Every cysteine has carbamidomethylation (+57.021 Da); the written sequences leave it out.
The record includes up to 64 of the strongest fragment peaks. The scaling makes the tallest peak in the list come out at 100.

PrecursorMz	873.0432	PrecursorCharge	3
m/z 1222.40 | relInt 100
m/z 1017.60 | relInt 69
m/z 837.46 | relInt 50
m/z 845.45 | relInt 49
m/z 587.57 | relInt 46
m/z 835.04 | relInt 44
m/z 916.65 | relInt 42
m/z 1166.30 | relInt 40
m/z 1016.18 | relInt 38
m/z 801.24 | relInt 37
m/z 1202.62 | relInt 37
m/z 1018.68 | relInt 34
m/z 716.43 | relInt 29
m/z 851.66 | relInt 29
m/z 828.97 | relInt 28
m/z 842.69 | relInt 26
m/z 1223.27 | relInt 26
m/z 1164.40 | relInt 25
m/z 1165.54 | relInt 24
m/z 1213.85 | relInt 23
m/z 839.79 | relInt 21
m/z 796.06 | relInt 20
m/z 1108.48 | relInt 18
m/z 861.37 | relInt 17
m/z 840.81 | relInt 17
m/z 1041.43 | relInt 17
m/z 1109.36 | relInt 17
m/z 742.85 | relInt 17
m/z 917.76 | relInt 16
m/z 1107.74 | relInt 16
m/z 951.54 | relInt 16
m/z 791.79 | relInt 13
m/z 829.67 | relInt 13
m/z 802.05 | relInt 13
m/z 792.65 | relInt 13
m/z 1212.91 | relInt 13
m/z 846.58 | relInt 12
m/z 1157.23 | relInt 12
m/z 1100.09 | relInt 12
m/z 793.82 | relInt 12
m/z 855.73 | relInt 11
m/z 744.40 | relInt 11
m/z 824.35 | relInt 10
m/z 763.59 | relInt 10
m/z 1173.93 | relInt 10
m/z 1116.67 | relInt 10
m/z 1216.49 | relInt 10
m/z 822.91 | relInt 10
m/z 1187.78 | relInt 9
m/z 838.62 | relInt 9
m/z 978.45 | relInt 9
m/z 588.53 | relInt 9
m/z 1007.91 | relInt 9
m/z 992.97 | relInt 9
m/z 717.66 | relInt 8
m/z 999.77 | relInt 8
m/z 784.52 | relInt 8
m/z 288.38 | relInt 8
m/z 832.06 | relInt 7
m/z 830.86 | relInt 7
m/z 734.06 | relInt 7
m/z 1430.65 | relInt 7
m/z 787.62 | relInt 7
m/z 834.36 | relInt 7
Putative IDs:
1) DVGDCSSEGRAT(ph)DGLTAEEGELIR, low, 45%
2) DVGDCS(ph)SEGRATDGLTAEEGELIR, very low, 30%
3) DVGDCSS(ph)EGRATDGLTAEEGELIR, very low, 25%
Measured neutral mass: 2616.108 Da
Ion assignments for the leading candidate:
288.38: y2
587.57: y5
588.53: y5+i
716.43: y6
744.40: b14²⁺ or y20³⁺
801.24: b15²⁺
835.04: y23³⁺
845.45: y7
846.58: y7+i
851.66: b16²⁺
916.65: y8
917.76: y8+i
951.54: b18²⁺
999.77: y9-H2O
1016.18: b19²⁺
1017.60: y9
1018.68: y9+i
1100.09: b21-H2O²⁺
1173.93: y21²⁺
1187.78: y11
1222.40: b23²⁺
1430.65: b13

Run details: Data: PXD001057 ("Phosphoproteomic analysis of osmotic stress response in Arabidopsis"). Origin (species): Arabidopsis thaliana. The instrument used was LTQ Orbitrap. Fragments were measured at unit resolution, so match them within 0.5 m/z.